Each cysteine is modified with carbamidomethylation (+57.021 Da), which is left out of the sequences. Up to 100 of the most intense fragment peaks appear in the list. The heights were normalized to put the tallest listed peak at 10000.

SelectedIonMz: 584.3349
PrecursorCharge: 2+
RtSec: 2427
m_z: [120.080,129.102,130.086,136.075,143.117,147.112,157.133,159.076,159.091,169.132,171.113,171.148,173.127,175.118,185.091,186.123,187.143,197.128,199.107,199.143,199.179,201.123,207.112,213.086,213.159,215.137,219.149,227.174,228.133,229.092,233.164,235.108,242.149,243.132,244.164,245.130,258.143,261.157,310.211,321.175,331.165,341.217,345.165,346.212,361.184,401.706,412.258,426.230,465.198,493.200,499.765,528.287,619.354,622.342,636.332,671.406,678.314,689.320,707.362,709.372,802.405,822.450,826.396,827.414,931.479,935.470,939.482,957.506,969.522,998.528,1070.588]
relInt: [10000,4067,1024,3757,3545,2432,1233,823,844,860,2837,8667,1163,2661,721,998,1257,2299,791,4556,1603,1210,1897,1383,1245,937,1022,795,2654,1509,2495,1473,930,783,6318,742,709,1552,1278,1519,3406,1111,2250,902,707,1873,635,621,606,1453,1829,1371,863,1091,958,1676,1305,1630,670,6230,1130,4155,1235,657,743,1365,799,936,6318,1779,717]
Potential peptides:
1. VVFLSSTLSSK (99%)
PTMs: none
Formula: C53H90N12O17
Calculated monoisotopic mass: 1166.6547 Da
Bonds covered: 6 of 10
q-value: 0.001
Taxon: Caenorhabditis elegans
Measured neutral mass: 1166.655 Da
Order not shown by the fragments: S6-L8
Annotated peaks:
147.112 → y1 +K
321.175 → y3 +SS
622.342 → y6 +STL
709.372 → y7 +S
822.450 → y8 +L
969.522 → y9 +F
199.143 → b2 +VV
346.212 → b3 +F
129.102 → y1-H2O
130.086 → y1-NH3
171.148 → a2
120.080 → imm F

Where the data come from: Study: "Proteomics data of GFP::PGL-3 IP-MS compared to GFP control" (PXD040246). This one is from Caenorhabditis elegans. The peptides come from proteins digested with trypsin. Tandem mass spectra were obtained on Orbitrap Exploris 480 by means of HCD fragmentation.